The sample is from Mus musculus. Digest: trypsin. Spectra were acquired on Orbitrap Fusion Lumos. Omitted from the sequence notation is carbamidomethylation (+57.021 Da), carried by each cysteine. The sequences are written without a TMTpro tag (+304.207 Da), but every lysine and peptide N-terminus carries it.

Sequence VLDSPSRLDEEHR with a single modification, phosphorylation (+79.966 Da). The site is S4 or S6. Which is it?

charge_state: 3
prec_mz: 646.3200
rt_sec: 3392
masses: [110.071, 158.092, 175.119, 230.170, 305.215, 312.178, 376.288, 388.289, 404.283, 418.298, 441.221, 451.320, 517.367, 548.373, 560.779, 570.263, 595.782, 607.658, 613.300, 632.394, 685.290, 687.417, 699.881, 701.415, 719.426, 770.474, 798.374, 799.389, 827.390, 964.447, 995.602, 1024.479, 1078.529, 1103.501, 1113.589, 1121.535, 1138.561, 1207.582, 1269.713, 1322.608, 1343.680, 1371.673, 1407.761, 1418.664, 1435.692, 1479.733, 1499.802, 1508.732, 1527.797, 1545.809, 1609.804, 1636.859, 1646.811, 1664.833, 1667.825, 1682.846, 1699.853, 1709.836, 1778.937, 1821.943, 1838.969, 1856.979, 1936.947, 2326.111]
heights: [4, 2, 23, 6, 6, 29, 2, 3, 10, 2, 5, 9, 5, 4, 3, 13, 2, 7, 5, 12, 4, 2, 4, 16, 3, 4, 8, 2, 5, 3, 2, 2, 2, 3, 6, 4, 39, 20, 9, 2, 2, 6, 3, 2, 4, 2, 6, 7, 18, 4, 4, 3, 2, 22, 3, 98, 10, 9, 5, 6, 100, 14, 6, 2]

The peptide is VLDS[+79.9663]PSRLDEEHR, with the modification on S4. Localization to S4 is in line with b4 at 799.389 and y9 at 1138.561; localization to S6 is not.

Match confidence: 99%
Fragment assignments: {"110.071": "immonium H", "158.092": "y1-NH3", "175.119": "y1", "305.215": "cleaved tag", "312.178": "y2", "376.288": "a1", "404.283": "b1", "441.221": "y3", "517.367": "b2", "560.779": "y9-H2O 2+", "570.263": "y4", "632.394": "b3", "685.290": "y5", "699.881": "b10-H3PO4 2+", "701.415": "b4-H3PO4", "798.374": "y6", "799.389": "b4", "1024.479": "y8-NH3", "1121.535": "y9-NH3", "1138.561": "y9", "1207.582": "y10-H3PO4", "1269.713": "b9-H3PO4", "1322.608": "y11-H3PO4", "1435.692": "y12-H3PO4", "1527.797": "b11-H3PO4", "1936.947": "parent"}